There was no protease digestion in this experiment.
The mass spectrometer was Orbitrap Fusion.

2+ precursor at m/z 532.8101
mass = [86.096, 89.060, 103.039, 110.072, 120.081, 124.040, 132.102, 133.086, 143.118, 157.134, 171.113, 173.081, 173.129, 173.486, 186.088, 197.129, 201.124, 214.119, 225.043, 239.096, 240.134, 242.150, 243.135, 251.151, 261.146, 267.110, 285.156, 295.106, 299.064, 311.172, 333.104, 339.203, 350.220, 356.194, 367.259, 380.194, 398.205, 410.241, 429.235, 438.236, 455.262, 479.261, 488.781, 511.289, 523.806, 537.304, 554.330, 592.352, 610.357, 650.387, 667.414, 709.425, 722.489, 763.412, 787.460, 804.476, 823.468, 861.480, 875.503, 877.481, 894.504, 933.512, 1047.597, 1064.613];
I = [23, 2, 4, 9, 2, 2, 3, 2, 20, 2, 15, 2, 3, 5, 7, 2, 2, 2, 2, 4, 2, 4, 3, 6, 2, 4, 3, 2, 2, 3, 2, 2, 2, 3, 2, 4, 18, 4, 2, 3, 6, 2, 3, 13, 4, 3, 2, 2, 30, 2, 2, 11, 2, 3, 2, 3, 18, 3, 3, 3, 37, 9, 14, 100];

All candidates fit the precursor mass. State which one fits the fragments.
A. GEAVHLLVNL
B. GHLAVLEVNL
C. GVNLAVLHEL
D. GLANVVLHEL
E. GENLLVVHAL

Pick D, GLANVVLHEL. Count of matched b and y ions: 3 for A, 3 for B, 10 for C, 16 for D and 2 for E.

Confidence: firm, 99%
Assigned peaks: {"86.096": "immonium L/I", "110.072": "immonium H", "132.102": "y1+", "143.118": "a2+", "171.113": "b2+", "186.088": "int. AN", "214.119": "int. NV", "242.150": "b3+", "243.135": "y2-H2O+", "251.151": "int. LH", "261.146": "y2+", "267.110": "int. HE", "285.156": "int. ANV", "350.220": "int. VLH", "356.194": "b4+", "380.194": "y3-H2O+", "398.205": "y3+", "438.236": "b5-NH3+", "455.262": "b5+", "479.261": "int. VLHE", "511.289": "y4+", "523.806": "precursor-H2O++", "537.304": "b6-NH3+", "554.330": "b6+", "592.352": "y5-H2O+", "610.357": "y5+", "650.387": "b7-NH3+", "667.414": "b7+", "709.425": "y6+", "804.476": "b8+", "823.468": "y7+", "877.481": "y8-NH3+", "894.504": "y8+", "933.512": "b9+", "1064.613": "precursor+"}